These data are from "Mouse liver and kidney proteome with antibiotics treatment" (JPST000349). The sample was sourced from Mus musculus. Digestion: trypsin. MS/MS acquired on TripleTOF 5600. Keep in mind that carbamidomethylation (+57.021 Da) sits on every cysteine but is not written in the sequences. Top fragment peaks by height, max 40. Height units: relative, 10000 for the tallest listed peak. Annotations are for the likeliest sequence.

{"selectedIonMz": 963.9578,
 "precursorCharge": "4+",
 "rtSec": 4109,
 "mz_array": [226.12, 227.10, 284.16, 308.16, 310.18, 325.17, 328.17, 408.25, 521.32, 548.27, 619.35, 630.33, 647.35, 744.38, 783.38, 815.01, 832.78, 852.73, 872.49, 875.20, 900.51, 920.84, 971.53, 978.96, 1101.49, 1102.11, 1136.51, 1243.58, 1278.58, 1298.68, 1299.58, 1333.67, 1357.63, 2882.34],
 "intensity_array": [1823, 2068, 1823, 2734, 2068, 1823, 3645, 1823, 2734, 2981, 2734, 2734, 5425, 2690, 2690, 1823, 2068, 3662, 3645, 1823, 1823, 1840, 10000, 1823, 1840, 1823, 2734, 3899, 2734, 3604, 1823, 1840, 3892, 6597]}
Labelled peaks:
ion	m/z
b(3)-NH3	308.16
y(4)	521.32
a(6)	619.35
b(6)-NH3	630.33
b(6)	647.35
b(9)	971.53
y(17)++	978.96
y(20)++	1136.51
y(10)	1243.58
b(12)	1298.68
y(25)	2882.34
Possible sequences:
#1 NPLPPQPQVPETPWADEGGSVYHLTDEDFDQFVK - 60%
#2 none of these - 40%